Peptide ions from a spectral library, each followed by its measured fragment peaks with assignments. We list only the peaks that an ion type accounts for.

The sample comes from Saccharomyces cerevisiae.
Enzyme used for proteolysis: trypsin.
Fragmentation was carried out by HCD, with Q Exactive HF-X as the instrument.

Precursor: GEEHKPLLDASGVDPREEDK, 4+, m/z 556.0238
pic 157.098 / 1 internal GV
pic 159.077 / 6 a(2)
pic 187.072 / 5 b(2)
pic 229.119 / 2 internal LD
pic 244.129 / 3 y(2)-18
pic 254.160 / 2 internal PR
pic 262.140 / 10 y(2)
pic 266.161 / 2 internal HK
pic 267.109 / 2 internal EH
pic 272.123 / 1 internal GVD
pic 338.670 / 1 y(5)^2
pic 359.154 / 5 internal SGVD
pic 378.187 / 5 y(6)-18^2
pic 378.682 / 2 y(6)-17^2
pic 383.203 / 1 internal PRE
pic 387.193 / 100 y(6)^2
pic 396.207 / 2 b(7)^2
pic 425.176 / 2 a(4)
pic 452.746 / 2 b(8)^2
pic 453.173 / 5 b(4)
pic 501.251 / 1 b(9)-18^2
pic 510.263 / 3 b(9)^2
pic 512.248 / 10 internal PREE
pic 545.776 / 2 b(10)^2
pic 566.273 / 4 y(10)^2
pic 581.268 / 7 b(5)
pic 589.294 / 1 b(11)^2
pic 589.798 / 2 b(11)^2 iso1
pic 601.786 / 2 y(11)^2
pic 617.807 / 4 b(12)^2
pic 627.275 / 13 internal PREED
pic 659.302 / 4 y(12)^2
pic 660.319 / 1 b(6)-18
pic 676.320 / 2 y(5)
pic 715.844 / 3 y(13)^2
pic 724.853 / 8 b(14)^2
pic 773.383 / 9 y(6)
pic 774.376 / 3 b(7)-17
pic 791.397 / 2 b(7)
pic 904.486 / 3 b(8)
pic 1019.512 / 2 b(9)
pic 1090.548 / 2 b(10)
Probability correct: 0.99